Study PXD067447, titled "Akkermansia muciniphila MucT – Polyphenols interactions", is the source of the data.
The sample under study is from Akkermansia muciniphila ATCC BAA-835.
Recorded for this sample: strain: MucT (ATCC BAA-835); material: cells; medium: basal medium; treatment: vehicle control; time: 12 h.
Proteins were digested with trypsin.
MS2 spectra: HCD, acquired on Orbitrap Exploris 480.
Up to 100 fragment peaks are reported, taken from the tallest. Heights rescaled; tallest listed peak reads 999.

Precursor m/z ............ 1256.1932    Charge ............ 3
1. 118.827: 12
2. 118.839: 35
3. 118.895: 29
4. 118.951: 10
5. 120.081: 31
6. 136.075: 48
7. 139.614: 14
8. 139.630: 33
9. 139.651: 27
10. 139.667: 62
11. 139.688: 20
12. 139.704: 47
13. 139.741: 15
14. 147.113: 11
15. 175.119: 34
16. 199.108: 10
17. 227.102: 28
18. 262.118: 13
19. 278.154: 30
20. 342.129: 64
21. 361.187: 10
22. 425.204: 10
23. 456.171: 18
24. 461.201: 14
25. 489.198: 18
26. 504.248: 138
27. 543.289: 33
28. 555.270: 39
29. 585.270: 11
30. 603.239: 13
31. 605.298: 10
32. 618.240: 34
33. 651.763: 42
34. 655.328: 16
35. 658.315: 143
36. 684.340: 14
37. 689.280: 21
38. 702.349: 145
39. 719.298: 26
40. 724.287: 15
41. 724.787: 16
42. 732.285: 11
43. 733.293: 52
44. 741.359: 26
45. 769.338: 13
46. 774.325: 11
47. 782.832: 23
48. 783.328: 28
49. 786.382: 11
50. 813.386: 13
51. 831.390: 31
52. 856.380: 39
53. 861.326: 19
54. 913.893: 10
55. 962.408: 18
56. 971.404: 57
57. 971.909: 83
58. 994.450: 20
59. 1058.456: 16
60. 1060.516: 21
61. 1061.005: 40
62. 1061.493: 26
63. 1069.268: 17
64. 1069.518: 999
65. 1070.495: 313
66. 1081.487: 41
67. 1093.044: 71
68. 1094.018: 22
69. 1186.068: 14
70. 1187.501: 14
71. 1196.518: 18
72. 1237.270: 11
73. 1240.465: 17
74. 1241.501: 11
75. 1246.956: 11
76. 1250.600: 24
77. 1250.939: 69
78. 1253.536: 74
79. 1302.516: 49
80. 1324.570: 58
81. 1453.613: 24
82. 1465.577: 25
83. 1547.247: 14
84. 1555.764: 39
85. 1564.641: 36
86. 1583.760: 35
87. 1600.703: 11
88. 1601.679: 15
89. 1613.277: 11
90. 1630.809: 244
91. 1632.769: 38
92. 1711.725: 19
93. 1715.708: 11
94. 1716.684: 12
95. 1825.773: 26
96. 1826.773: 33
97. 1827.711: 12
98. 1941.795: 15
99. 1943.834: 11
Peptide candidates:
1. GEQGGRGVDSDEDYVFNPEDFEAGDSYEPTPEMK, 99%
Monoisotopic mass: 3765.5537 Da
Backbone bonds with an ion: 24 of 33
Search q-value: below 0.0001
Species: Akkermansia muciniphila
Measured neutral mass: 3765.558 Da
Residues the ladder does not order: G1-R6, G7-V8, S10-D11, P18-E19, P31-E32
Matched peaks:
m/z 120.081: Imm-F
m/z 136.075: Imm-Y
m/z 147.113: y1
m/z 278.154: y2
m/z 342.129: int PED
m/z 361.187: int VFN
m/z 425.204: int EPTP
m/z 456.171: int NPED
m/z 489.198: int PEDF
m/z 504.248: y4
m/z 585.270: b6
m/z 605.298: y5
m/z 618.240: int PEDFE
m/z 651.763: b13(2+)
m/z 684.340: y6-H2O
m/z 689.280: int PEDFEA
m/z 702.349: y6
m/z 724.287: b14-H2O(2+)
m/z 724.787: b14-NH3(2+)
m/z 733.293: b14(2+)
m/z 741.359: b8
m/z 774.325: b15-NH3(2+)
m/z 782.832: b15(2+)
m/z 783.328: b15(2+) isotope
m/z 813.386: y7-H2O
m/z 831.390: y7
m/z 856.380: b9
m/z 962.408: y17-H2O(2+)
m/z 971.404: y17(2+)
m/z 971.909: y17(2+) isotope
m/z 994.450: y8
m/z 1058.456: b11
m/z 1081.487: y9
m/z 1187.501: b12
m/z 1196.518: y10
m/z 1253.536: y11
m/z 1302.516: b13
m/z 1324.570: y12
m/z 1453.613: y13
m/z 1465.577: b14
m/z 1564.641: b15
m/z 1600.703: y14
m/z 1711.725: b16
m/z 1715.708: y15
m/z 1825.773: b17
m/z 1826.773: b17 isotope
m/z 1827.711: y16-NH3
m/z 1941.795: y17
Probably co-isolated: SLRADDQPYLGIVSDPRWDGEGVMIGGVEAGSGAHR (3+), giving y1 175.119, b5 543.289, y7 655.328, b6 658.315, y17 1583.760, b15 1630.809